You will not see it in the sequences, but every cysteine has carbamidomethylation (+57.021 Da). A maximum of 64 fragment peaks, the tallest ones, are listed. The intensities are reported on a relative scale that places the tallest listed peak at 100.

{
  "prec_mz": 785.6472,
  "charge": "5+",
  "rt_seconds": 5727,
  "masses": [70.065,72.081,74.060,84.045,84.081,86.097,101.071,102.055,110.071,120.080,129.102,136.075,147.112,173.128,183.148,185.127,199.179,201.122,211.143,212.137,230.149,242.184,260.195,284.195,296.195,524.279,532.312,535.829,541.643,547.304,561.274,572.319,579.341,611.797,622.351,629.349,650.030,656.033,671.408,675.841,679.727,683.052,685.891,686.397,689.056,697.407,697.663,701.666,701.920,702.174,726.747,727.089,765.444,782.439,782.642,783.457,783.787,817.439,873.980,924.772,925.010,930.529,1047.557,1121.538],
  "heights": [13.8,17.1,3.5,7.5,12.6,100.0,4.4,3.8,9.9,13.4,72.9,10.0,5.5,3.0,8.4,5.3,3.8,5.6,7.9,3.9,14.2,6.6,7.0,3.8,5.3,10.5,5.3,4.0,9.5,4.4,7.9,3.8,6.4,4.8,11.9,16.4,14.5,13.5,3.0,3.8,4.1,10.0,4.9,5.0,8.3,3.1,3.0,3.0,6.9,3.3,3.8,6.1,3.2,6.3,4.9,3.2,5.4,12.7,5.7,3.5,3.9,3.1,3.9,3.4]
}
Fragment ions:
147.112: y1 +K
74.060: y1(2+)
260.195: y2 +L
547.304: y5 +ASE
1121.538: y10
561.274: y10(2+)
611.797: y11(2+) +T
675.841: y12(2+) +K
817.439: y15(2+) +GLL
873.980: y16(2+) +L
930.529: y17(2+) +I
230.149: b2 +TK
671.408: b6
535.829: b10(2+)
579.341: b11(2+) +S
541.643: b16(3+)
622.351: b18(3+) +LE
656.033: b19(3+) +T
689.056: b20(3+) +V
726.747: b21(3+) +I
783.457: b23(3+) +LG
129.102: y1-H2O
242.184: y2-H2O
212.137: b2-H2O
173.128: LS-CO internal
185.127: LA internal
201.122: LS internal
284.195: ILG internal
70.065: immonium P
72.081: immonium V
84.045: immonium E-H2O
84.081: immonium K-NH3
86.097: immonium L/I
101.071: immonium Q
102.055: immonium E
110.071: immonium H
136.075: immonium Y
783.787: b23(3+) iso1
Leading candidate: TKKELASALKSALSGHLETVILGLLKTPAQYDASELK
Estimated confidence: good, 90%
Molecular formula: C176H299N45O55; Theoretical neutral mass: 3923.1983 Da; Precursor mass error: +0.3 ppm; Share of listed intensity explained: 72%; Cleavages seen: 17 of 36; Precursor neutral mass: 3923.200 Da; Residues whose order the peaks leave open: T1-K2, K3-A6, S7-K10, A12-H16, L17-E18, P28-D32, A33-E35

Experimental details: The sample material stems from Homo sapiens. Recorded for this sample: strain: U2OS; material: cells; method: SILAC labelling, Q Exactive. The protein sample was treated with trypsin for digestion. MS2 fragmentation method: HCD.